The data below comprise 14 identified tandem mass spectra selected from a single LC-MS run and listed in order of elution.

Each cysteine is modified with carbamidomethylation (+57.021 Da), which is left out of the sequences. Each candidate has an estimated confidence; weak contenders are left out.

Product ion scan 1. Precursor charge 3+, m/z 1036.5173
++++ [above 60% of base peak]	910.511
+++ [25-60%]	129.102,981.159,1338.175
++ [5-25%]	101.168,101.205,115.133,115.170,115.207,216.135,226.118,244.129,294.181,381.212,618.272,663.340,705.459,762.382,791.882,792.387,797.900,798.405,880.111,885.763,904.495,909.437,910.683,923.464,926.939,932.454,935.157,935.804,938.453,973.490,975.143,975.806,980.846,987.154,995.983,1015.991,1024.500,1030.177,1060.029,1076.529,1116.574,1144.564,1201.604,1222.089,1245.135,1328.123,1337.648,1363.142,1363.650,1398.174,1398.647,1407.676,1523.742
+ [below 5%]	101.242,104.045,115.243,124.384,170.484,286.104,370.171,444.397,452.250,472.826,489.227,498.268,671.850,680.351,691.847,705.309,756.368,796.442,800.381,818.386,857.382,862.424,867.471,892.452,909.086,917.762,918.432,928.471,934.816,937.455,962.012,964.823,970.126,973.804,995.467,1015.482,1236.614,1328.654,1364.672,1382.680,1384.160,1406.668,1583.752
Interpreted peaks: y2 = 294.18 | y3 = 381.21 | y4 = 452.25 | y6 = 663.34 | y10 = 1076.53 | y14 = 1523.74 | y14^2+ = 762.38 | y15^2+ = 797.90 | y16^2+ = 862.42 | y17^2+ = 926.94 | y18^2+ = 995.47 | y21^2+ = 1144.56 | y25^2+ = 1337.65 | b5 = 489.23 | b6 = 618.27 | b7 = 705.31 | b8 = 818.39 | b11 = 1116.57 | b13 = 1382.68 | b13^2+ = 691.85 | b14^2+ = 756.37 | b15^2+ = 791.88 | b18^2+ = 937.46 | b19^2+ = 1015.48 | b23^2+ = 1222.09 | b26^2+ = 1363.14 | b27^2+ = 1406.67 | y17-NH3^2+ = 918.43 | y25-H2O^2+ = 1328.65 | b3-H2O = 286.10 | b8-H2O = 800.38 | b9-H2O = 857.38 | b12-NH3 = 1236.61 | b13-H2O = 1364.67 | b27-NH3^2+ = 1398.17 | parent-NH3^3+ = 1030.18 | internal APG = 226.12 | internal PNAS = 370.17 | b15^2+ iso1 = 792.39 | y15^2+ iso1 = 798.41 | b19^2+ iso1 = 1015.99 | b26^2+ iso1 = 1363.65
Candidate: STDKGESLGIKHEEAPGHRPTTNPNASKF as its M+2 isotope, probability 99%
Modifications: none
Intensity explained: 31%
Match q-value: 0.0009
Precursor neutral mass: 3106.530 Da (M+2 peak)
Residues the ladder does not order: S1-K4, G9-K11, P16-H18, P20-N23, P24-N25, K28-F29

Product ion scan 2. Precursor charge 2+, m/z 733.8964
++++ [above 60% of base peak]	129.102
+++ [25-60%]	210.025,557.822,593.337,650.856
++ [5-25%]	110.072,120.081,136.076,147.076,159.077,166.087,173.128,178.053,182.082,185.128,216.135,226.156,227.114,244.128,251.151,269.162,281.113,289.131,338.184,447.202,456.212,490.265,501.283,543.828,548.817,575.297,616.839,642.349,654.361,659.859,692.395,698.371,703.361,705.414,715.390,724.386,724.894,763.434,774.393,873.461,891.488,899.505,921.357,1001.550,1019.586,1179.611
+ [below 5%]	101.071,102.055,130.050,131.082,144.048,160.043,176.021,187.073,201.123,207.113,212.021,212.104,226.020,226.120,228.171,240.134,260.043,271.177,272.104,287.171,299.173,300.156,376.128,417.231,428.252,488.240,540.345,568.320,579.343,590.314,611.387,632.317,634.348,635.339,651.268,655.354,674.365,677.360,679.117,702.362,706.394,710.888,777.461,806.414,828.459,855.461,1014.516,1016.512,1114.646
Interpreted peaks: y1 = 166.09 | y2 = 281.11 | y5 = 593.34 | y6 = 692.40 | y7 = 763.43 | y9 = 891.49 | y10 = 1019.59 | y11 = 1179.61 | y11^2+ = 590.31 | y12^2+ = 654.36 | b2 = 159.08 | b3 = 287.17 | b4 = 447.20 | b5 = 575.30 | b6 = 632.32 | b7 = 703.36 | b8 = 774.39 | b9 = 873.46 | b10 = 1001.55 | b10^2+ = 501.28 | b11 = 1114.65 | b11^2+ = 557.82 | b13^2+ = 650.86 | b3-H2O = 269.16 | b9-H2O = 855.46 | b11-H2O^2+ = 548.82 | b13-NH3^2+ = 642.35 | a2 = 131.08 | parent-H2O^2+ = 724.39 | internal GAAV = 299.17 | internal LAD = 300.16 | internal KLAD = 428.25 | imm(F) = 120.08 | parent-H2O^2+ iso1 = 724.89
Candidate: ASKCKGAAVKLADF as its M+1 isotope, probability 99%
Modifications: only the fixed ones
Intensity explained: 40%
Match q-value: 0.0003
Precursor neutral mass: 1465.778 Da (M+1 peak)
Residues the ladder does not order: A1-S2

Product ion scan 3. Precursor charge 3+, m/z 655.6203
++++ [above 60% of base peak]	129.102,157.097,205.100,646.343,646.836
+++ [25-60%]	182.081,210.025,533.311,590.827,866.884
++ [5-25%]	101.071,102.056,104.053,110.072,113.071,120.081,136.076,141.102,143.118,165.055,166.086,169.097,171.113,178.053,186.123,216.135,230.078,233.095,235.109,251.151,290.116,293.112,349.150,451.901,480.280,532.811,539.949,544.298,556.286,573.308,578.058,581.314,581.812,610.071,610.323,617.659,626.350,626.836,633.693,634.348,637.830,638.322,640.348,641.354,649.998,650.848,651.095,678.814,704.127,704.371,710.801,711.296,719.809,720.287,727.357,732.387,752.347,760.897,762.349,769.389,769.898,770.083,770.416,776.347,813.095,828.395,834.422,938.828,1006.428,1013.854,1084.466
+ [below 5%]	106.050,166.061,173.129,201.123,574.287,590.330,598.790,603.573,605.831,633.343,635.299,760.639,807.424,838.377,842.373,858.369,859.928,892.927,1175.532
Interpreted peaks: y1 = 182.08 | y4 = 480.28 | y7 = 842.37 | y9 = 1084.47 | y11^2+ = 635.30 | y12^2+ = 678.81 | y13^2+ = 752.35 | y15^2+ = 838.38 | y16^2+ = 866.88 | b2 = 233.10 | b3 = 290.12 | y16-NH3^2+ = 858.37 | a2 = 205.10 | internal GGD = 230.08 | imm(Q) = 101.07 | imm(M) = 104.05 | imm(F) = 120.08 | imm(Y) = 136.08
Candidate: TMGGDFSGKNQDCSKGIY, probability 99%
Modifications: only the fixed ones
Precursor error: -0.7 ppm
Intensity explained: 23%
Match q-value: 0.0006
Precursor neutral mass: 1963.839 Da
Residues the ladder does not order: T1-M2, G4-D5, G8-K9, N10-Q11, D12-S14, K15-I17

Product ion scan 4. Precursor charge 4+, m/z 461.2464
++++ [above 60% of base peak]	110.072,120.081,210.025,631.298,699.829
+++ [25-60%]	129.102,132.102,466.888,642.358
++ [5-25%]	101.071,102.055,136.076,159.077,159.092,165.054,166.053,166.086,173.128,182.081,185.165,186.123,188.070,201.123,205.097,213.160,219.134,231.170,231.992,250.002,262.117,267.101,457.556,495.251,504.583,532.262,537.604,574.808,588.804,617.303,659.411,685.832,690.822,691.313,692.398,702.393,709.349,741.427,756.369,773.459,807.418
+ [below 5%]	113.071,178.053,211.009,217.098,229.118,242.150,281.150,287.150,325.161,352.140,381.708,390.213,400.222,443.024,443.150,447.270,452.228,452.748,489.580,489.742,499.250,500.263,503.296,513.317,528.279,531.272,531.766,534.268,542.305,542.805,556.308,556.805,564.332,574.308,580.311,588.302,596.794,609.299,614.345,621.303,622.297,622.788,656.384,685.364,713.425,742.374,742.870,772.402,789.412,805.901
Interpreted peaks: y1 = 132.10 | y2 = 231.17 | b4 = 534.27 | b5 = 621.30 | b11^2+ = 631.30 | b12^2+ = 699.83 | b12^3+ = 466.89 | b13^2+ = 756.37 | b13^3+ = 504.58 | b14^2+ = 805.90 | b14^3+ = 537.60 | y2-H2O = 213.16 | b2-NH3 = 287.15 | b11-H2O^2+ = 622.30 | b11-NH3^2+ = 622.79 | b12-H2O^2+ = 690.82 | b12-NH3^2+ = 691.31 | imm(E) = 102.06 | imm(H) = 110.07 | imm(F) = 120.08
Candidate: FRTESEGRSPNHIVVL as its M+1 isotope, probability 90%
Modifications: none
Intensity explained: 44%
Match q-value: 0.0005
Precursor neutral mass: 1840.956 Da (M+1 peak)
Residues the ladder does not order: F1-E4, E6-N11

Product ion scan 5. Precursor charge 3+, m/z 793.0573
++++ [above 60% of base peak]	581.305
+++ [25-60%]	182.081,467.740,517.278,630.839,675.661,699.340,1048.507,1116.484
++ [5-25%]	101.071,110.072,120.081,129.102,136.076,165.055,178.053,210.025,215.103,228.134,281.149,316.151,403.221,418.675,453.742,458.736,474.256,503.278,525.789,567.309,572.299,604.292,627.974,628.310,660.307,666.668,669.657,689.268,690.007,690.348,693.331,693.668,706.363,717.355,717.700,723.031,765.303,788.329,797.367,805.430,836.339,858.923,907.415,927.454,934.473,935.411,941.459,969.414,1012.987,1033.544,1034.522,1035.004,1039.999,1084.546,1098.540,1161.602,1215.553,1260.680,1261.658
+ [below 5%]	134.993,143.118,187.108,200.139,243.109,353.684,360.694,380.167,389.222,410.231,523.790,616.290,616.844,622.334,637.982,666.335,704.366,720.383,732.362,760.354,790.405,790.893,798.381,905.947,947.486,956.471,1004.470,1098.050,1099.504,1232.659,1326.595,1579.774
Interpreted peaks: y1 = 182.08 | y2 = 281.15 | y6 = 660.31 | y7 = 797.37 | y9 = 969.41 | y10 = 1116.48 | y11 = 1215.55 | b2 = 215.10 | b3 = 316.15 | b6 = 706.36 | b6^2+ = 353.68 | b7 = 805.43 | b7^2+ = 403.22 | b8 = 934.47 | b8^2+ = 467.74 | b9 = 1033.54 | b9^2+ = 517.28 | b10 = 1161.60 | b10^2+ = 581.31 | b11 = 1260.68 | b11^2+ = 630.84 | b12^2+ = 704.37 | b14 = 1579.77 | b15^2+ = 858.92 | b16^2+ = 927.45 | b18^2+ = 1012.99 | b19^2+ = 1048.51 | b20^2+ = 1098.05 | y12-NH3 = 1326.60 | b8-H2O^2+ = 458.74 | b10-H2O^2+ = 572.30 | b18-NH3^2+ = 1004.47 | b19-NH3^2+ = 1040.00 | a2 = 187.11 | internal VQ-CO = 200.14 | internal VQ = 228.13 | internal GNA = 243.11 | internal HGNA = 380.17 | imm(Q) = 101.07 | imm(H) = 110.07 | imm(F) = 120.08 | imm(Y) = 136.08
Candidate: VDTPRHVEVQVFGDHHGNAVY as its M+1 isotope, probability 99%
Modifications: none
Intensity explained: 55%
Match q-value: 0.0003
Precursor neutral mass: 2376.150 Da (M+1 peak)
Residues the ladder does not order: V1-D2, P4-H6, G13-D14, G17-N18

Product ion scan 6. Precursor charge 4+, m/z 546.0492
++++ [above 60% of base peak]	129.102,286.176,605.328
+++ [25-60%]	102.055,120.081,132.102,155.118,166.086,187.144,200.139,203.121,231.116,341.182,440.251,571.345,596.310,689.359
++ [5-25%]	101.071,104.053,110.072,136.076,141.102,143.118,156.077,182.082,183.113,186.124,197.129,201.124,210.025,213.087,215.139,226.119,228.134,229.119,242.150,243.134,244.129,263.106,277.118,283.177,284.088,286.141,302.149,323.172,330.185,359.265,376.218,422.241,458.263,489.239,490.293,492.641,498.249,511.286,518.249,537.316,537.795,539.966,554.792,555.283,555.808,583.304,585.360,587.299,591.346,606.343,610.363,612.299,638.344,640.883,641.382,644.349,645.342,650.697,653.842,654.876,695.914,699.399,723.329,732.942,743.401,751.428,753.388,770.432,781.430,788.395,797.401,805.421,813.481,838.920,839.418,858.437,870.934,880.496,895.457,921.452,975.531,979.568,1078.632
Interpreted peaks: y1 = 132.10 | y3 = 359.27 | y5 = 571.35 | y5^2+ = 286.18 | y7 = 743.40 | y18^2+ = 975.53 | y18^3+ = 650.70 | b2 = 231.12 | b3 = 330.19 | b5 = 585.36 | b6 = 699.40 | b10^2+ = 555.81 | b12^2+ = 654.88 | b15^2+ = 805.42 | a2 = 203.12 | internal PKG = 283.18 | internal GEV = 286.14 | internal PDK = 341.18 | internal PDKV = 440.25 | internal PKGEV = 511.29 | imm(E) = 102.06 | imm(M) = 104.05
Candidate: VMVVRNPKGEVVEGDPDKVL as its M+1 isotope, probability 99%
Modifications: none
Intensity explained: 31%
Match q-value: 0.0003
Precursor neutral mass: 2180.168 Da (M+1 peak)
Residues the ladder does not order: V1-M2, V4-R5, P7-E10, G14-D15, P16-D17, K18-V19

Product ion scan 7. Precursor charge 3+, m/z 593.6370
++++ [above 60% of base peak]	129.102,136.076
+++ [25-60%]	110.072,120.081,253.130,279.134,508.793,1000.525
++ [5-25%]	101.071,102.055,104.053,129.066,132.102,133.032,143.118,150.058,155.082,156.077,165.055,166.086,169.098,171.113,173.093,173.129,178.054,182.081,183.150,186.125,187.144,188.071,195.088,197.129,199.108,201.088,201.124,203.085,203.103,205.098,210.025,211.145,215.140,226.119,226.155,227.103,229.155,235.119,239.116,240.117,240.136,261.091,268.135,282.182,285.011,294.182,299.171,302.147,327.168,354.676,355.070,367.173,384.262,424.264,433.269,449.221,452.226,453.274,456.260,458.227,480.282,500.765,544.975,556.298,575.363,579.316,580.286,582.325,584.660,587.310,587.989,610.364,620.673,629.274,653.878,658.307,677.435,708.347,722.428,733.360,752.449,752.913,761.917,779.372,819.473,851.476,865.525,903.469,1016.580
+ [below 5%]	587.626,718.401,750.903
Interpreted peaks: y1 = 150.06 | y7 = 733.36 | y9 = 903.47 | y10 = 1000.53 | y10^2+ = 500.77 | b5 = 452.23 | b6 = 580.29 | b7 = 708.35 | b7^2+ = 354.68 | b8 = 779.37 | b16^2+ = 750.90 | y2-H2O = 261.09 | b10-H2O^2+ = 458.23 | parent-H2O^3+ = 587.63 | imm(Q) = 101.07 | imm(E) = 102.06 | imm(M) = 104.05 | imm(H) = 110.07
Candidate: SGHGLQQAPGIGRAVAEM, probability 90%
Modifications: none
Precursor error: -0.1 ppm
Intensity explained: 20%
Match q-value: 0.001
Precursor neutral mass: 1777.889 Da
Residues the ladder does not order: S1-L5, G10-I11, G12-A16

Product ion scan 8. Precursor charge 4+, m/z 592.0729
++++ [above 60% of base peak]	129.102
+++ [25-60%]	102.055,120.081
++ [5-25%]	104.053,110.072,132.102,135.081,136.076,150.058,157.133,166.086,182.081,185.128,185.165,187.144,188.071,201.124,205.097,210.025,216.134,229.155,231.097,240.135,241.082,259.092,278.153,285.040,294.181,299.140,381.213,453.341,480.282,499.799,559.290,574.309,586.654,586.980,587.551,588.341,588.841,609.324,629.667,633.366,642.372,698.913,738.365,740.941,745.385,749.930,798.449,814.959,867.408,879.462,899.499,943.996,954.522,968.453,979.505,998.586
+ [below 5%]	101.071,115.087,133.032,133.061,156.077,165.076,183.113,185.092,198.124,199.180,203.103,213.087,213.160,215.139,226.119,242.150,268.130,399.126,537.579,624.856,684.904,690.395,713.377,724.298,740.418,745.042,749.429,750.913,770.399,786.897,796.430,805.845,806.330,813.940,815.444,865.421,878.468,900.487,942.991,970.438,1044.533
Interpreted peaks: y1 = 166.09 | y2 = 294.18 | y3 = 381.21 | y4 = 480.28 | y5 = 609.32 | y6 = 738.37 | y7 = 867.41 | y8 = 968.45 | b2^2+ = 129.10 | b9 = 998.59 | b9^2+ = 499.80 | b12^2+ = 642.37 | b13^2+ = 698.91 | b14^2+ = 749.43 | b16^2+ = 878.47 | b17^2+ = 942.99 | b12-H2O^2+ = 633.37 | b13-NH3^2+ = 690.40 | b14-H2O^2+ = 740.42 | imm(E) = 102.06 | imm(F) = 120.08 | b14^2+ iso1 = 749.93
Candidate: KKLGINKTDPSTLTEEEVSKF as its M+1 isotope, probability 99%
Modifications: none
Intensity explained: 40%
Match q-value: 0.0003
Precursor neutral mass: 2364.262 Da (M+1 peak)
Residues the ladder does not order: L3-D9, P10-T12

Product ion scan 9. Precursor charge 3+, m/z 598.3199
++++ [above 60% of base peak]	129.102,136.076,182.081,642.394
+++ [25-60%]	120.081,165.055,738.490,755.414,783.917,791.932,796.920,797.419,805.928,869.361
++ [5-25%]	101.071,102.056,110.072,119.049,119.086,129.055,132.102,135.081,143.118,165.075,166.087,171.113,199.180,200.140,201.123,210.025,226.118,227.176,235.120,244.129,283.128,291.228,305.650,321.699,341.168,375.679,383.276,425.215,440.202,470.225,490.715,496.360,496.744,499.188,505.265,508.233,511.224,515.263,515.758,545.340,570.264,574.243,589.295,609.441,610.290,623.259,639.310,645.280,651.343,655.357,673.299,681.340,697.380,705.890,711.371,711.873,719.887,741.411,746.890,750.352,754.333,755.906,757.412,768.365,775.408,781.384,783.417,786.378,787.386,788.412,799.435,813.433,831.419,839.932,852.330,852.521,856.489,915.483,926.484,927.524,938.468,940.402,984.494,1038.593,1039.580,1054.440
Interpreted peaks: y1 = 182.08 | y2 = 283.13 | y5 = 639.31 | y6 = 754.33 | y7 = 869.36 | y8 = 940.40 | y9 = 1054.44 | y14^2+ = 839.93 | b2 = 227.18 | b3 = 383.28 | b4 = 496.36 | b5 = 609.44 | b6 = 738.49 | b7 = 852.52 | b9 = 1038.59 | b11^2+ = 655.36 | b12^2+ = 719.89 | b13^2+ = 755.41 | b14^2+ = 805.93 | y7-NH3 = 852.33 | y14-NH3^2+ = 831.42 | b12-NH3^2+ = 711.37 | b13-NH3^2+ = 746.89 | b14-H2O^2+ = 796.92 | b14-NH3^2+ = 797.42 | a2 = 199.18 | imm(E) = 102.06 | imm(Y) = 136.08 | b12-NH3^2+ iso1 = 711.87
Candidate: ILRLLENADDREATY as its M+1 isotope, probability 90%
Modifications: none
Intensity explained: 36%
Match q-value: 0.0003
Precursor neutral mass: 1791.938 Da (M+1 peak)
Residues the ladder does not order: none

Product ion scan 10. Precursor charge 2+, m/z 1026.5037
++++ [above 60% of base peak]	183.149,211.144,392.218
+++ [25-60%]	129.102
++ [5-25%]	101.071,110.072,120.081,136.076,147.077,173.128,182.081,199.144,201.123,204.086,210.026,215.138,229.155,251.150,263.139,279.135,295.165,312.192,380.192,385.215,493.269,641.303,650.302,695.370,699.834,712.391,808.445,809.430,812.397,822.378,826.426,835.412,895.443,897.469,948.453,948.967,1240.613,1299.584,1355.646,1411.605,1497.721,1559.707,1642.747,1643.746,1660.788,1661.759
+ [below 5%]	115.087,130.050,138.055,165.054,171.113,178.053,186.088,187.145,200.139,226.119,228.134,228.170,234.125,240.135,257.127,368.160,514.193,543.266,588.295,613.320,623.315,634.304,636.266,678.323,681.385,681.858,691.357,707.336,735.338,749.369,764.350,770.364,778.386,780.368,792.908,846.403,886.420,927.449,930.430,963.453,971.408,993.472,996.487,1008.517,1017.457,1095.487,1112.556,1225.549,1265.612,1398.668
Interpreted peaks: y1 = 182.08 | y2 = 295.17 | y3 = 392.22 | y4 = 493.27 | y7 = 812.40 | b2 = 228.17 | b7 = 712.39 | b8 = 826.43 | b9 = 897.47 | b11 = 1112.56 | b12 = 1240.61 | b13 = 1355.65 | b13^2+ = 678.32 | b15 = 1559.71 | b15^2+ = 780.37 | b16 = 1660.79 | b2-NH3 = 211.14 | b7-NH3 = 695.37 | b8-H2O = 808.45 | b8-NH3 = 809.43 | b10-NH3 = 1008.52 | b16-H2O = 1642.75 | b16-NH3 = 1643.75 | b16-NH3^2+ = 822.38 | b18-NH3^2+ = 927.45 | internal AN = 186.09 | internal NI-CO = 200.14 | internal NI = 228.13 | internal TPL = 312.19 | imm(Q) = 101.07 | imm(F) = 120.08 | imm(Y) = 136.08
Candidate: VKEGANINAQSQN[Deamidated]GFTPLY, probability 99%
Modifications: deamidation on N13
Precursor error: -1.5 ppm
Intensity explained: 47%
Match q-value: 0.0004
Precursor neutral mass: 2050.993 Da
Residues the ladder does not order: V1-K2, E3-I7, Q10-S11, G14-F15

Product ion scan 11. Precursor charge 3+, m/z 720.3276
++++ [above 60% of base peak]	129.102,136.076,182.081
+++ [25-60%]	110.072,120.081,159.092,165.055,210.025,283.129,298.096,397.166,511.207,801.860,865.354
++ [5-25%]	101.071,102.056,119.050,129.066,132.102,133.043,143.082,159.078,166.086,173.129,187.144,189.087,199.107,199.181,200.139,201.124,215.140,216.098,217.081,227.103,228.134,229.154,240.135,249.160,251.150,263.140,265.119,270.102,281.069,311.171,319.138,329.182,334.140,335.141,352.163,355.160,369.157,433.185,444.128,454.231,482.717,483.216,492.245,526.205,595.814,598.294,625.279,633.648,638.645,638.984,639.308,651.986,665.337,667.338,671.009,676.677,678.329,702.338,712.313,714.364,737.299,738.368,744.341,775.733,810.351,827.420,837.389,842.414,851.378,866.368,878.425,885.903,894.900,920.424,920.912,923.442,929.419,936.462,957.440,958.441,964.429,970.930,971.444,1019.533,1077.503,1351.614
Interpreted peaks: y1 = 182.08 | y2 = 283.13 | b2 = 298.10 | b3 = 397.17 | b4 = 511.21 | b6 = 737.30 | b6^2+ = 369.16 | b7 = 865.35 | b7^2+ = 433.19 | b8 = 964.43 | b8^2+ = 482.72 | b9 = 1077.50 | b12^2+ = 744.34 | b13^2+ = 801.86 | b15^2+ = 894.90 | y2-H2O = 265.12 | y12-H2O^2+ = 702.34 | b15-H2O^2+ = 885.90 | b16-H2O^2+ = 929.42 | a1 = 133.04 | a2 = 270.10 | internal VNP = 311.17 | internal HDV = 352.16 | internal PEQ = 355.16 | internal PEQV = 454.23 | internal CIHD = 526.21 | imm(Q) = 101.07 | imm(E) = 102.06 | imm(H) = 110.07 | imm(Y) = 136.08 | b8^2+ iso1 = 483.22
Candidate: CHVNPEQVICIHDVSSTY as its M+1 isotope, probability 99%
Modifications: only the fixed ones
Intensity explained: 45%
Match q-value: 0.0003
Precursor neutral mass: 2157.961 Da (M+1 peak)
Residues the ladder does not order: C1-H2, P5-E6, C10-H12, V14-S15

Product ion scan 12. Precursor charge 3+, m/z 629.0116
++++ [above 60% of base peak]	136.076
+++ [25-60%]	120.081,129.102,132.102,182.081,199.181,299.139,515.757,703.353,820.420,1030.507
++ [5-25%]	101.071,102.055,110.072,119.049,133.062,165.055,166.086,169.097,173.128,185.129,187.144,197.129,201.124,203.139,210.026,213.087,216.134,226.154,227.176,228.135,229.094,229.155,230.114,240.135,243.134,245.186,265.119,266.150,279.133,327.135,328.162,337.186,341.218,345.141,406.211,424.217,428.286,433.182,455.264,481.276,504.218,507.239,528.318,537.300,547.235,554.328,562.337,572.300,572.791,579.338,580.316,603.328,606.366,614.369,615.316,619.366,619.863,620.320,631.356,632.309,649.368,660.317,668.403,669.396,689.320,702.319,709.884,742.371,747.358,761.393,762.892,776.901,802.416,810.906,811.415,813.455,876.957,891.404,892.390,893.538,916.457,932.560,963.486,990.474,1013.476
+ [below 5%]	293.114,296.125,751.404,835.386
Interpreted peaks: y1 = 132.10 | y2 = 245.19 | y7 = 668.40 | y9 = 893.54 | b2 = 216.13 | b5 = 547.24 | b6 = 660.32 | b7 = 747.36 | b9 = 891.40 | b10 = 990.47 | y2-H2O = 227.18 | b5-H2O^2+ = 265.12 | b17-NH3^2+ = 811.42 | imm(E) = 102.06
Candidate: SKSEDLSSGVPKPPAASIL as its M+2 isotope, probability 90%
Modifications: none
Intensity explained: 15%
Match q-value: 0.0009
Precursor neutral mass: 1884.013 Da (M+2 peak)
Residues the ladder does not order: S1-K2, S3-D5, S8-G9, P11-K12, P13-S17

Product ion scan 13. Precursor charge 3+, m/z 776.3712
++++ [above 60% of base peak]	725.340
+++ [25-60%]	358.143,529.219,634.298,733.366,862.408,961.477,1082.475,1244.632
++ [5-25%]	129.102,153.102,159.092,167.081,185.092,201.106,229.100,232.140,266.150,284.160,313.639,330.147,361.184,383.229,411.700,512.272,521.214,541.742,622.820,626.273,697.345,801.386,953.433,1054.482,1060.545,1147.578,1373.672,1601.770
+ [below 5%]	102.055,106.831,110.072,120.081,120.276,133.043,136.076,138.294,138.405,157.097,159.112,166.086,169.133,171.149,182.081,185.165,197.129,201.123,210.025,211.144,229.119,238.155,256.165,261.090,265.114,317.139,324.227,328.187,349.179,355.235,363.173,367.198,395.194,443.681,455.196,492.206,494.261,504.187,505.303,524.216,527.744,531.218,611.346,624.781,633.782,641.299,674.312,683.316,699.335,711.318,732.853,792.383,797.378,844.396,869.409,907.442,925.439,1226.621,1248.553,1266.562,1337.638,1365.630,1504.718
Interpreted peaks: y2 = 232.14 | y3 = 361.18 | y4 = 521.21 | y5 = 634.30 | y6 = 733.37 | y7 = 862.41 | y8 = 961.48 | y9 = 1060.55 | y10 = 1147.58 | y11 = 1244.63 | y11^2+ = 622.82 | y12 = 1373.67 | y13 = 1504.72 | y14 = 1601.77 | y14^2+ = 801.39 | b2 = 317.14 | b4 = 529.22 | b4^2+ = 265.11 | b5 = 626.27 | b5^2+ = 313.64 | b6 = 725.34 | b6^2+ = 363.17 | b7^2+ = 411.70 | b8 = 953.43 | b9 = 1082.48 | b9^2+ = 541.74 | b11 = 1266.56 | b11^2+ = 633.78 | b12 = 1365.63 | b12^2+ = 683.32 | b13^2+ = 732.85 | b14^2+ = 797.38 | y4-NH3 = 504.19 | y7-H2O = 844.40 | y11-H2O = 1226.62 | y14-H2O^2+ = 792.38 | b11-H2O = 1248.55 | b11-H2O^2+ = 624.78 | b12-H2O^2+ = 674.31 | a6 = 697.35 | a8 = 925.44 | a9 = 1054.48 | a12 = 1337.64 | internal PS-CO = 157.10 | internal PS-H2O = 167.08 | internal PV-CO = 169.13 | internal PS = 185.09 | internal PV = 197.13 | internal PM-CO = 201.11 | internal VE-CO = 201.12 | internal PM = 229.10 | internal VE = 229.12 | internal ME = 261.09 | internal PSV-H2O = 266.15 | internal PSV = 284.16 | internal VVE = 328.19 | internal PME = 358.14 | internal PSVV = 383.23 | internal PMEP = 455.20 | internal PSVVE = 512.27 | internal PMEPSV = 641.30 | imm(E) = 102.06 | imm(C(cam)) = 133.04
Candidate: RCPDPVPMEPSVVEVICERG as its M+1 isotope, probability 99%
Modifications: only the fixed ones
Intensity explained: 87%
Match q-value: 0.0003
Precursor neutral mass: 2326.092 Da (M+1 peak)
Residues the ladder does not order: R1-C2, P3-D4, R19-G20

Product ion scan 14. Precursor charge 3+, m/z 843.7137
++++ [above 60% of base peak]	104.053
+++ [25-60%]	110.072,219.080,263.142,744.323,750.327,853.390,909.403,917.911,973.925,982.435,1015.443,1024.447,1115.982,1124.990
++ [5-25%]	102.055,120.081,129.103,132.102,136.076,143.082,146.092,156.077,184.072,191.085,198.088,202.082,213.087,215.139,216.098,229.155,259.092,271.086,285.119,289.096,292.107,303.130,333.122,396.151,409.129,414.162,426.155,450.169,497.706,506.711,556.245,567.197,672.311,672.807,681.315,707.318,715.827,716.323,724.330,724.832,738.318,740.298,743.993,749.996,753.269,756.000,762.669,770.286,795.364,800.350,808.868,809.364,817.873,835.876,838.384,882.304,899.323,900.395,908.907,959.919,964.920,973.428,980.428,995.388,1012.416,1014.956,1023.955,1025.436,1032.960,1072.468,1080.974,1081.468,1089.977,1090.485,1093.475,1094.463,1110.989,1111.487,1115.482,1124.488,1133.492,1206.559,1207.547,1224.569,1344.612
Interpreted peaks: y1 = 132.10 | y2 = 263.14 | b2 = 289.10 | b3 = 426.16 | b7 = 770.29 | b8 = 899.32 | b8^2+ = 450.17 | b9 = 1012.42 | b9^2+ = 506.71 | b10 = 1111.49 | b10^2+ = 556.25 | b11 = 1224.57 | b12^2+ = 681.32 | b13^2+ = 724.83 | b14^2+ = 817.87 | b15^2+ = 853.39 | b16^2+ = 917.91 | b17^2+ = 982.44 | b18^2+ = 1032.96 | b19^2+ = 1089.98 | b20^2+ = 1133.49 | y18-NH3^2+ = 1014.96 | b2-H2O = 271.09 | b3-NH3 = 409.13 | b5-NH3 = 567.20 | b7-NH3 = 753.27 | b8-NH3 = 882.30 | b9-NH3 = 995.39 | b9-H2O^2+ = 497.71 | b10-H2O = 1093.48 | b10-NH3 = 1094.46 | b11-H2O = 1206.56 | b11-NH3 = 1207.55 | b12-H2O^2+ = 672.31 | b12-NH3^2+ = 672.81 | b13-H2O^2+ = 715.83 | b13-NH3^2+ = 716.32 | b14-H2O^2+ = 808.87 | b14-NH3^2+ = 809.36 | b16-H2O^2+ = 908.91 | b16-NH3^2+ = 909.40 | b17-H2O^2+ = 973.43 | b17-NH3^2+ = 973.93 | b18-H2O^2+ = 1023.96 | b18-NH3^2+ = 1024.45 | b19-H2O^2+ = 1080.97 | b19-NH3^2+ = 1081.47 | b20-H2O^2+ = 1124.49 | b20-NH3^2+ = 1124.99 | internal NS-H2O = 184.07 | internal SM-CO = 191.09 | internal TN-H2O = 198.09 | internal NS = 202.08 | internal TN = 216.10 | internal SM = 219.08 | internal EE = 259.09 | internal TNS-H2O = 285.12 | internal TNS = 303.13 | internal NSM = 333.12 | imm(E) = 102.06 | imm(M) = 104.05 | imm(H) = 110.07 | b19^2+ iso1 = 1090.49
Candidate: QCHGTADELVLHSWAEETNSML as its M+1 isotope, probability 99%
Modifications: only the fixed ones
Intensity explained: 73%
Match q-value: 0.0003
Precursor neutral mass: 2528.119 Da (M+1 peak)
Residues the ladder does not order: Q1-C2, G4-D7

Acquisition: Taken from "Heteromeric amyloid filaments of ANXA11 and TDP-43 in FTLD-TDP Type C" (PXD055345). Organism(s): Homo sapiens. Conditions of this sample: material: prefrontal cortex, sarkosyl-insoluble filament extract; clinical group: FTLD-TDP type C; extract: sarkosyl-insoluble, chymotrypsin digest; fraction: 3. Digestion protease: chymotrypsin. Fragmentation: HCD; instrument: Q Exactive Plus.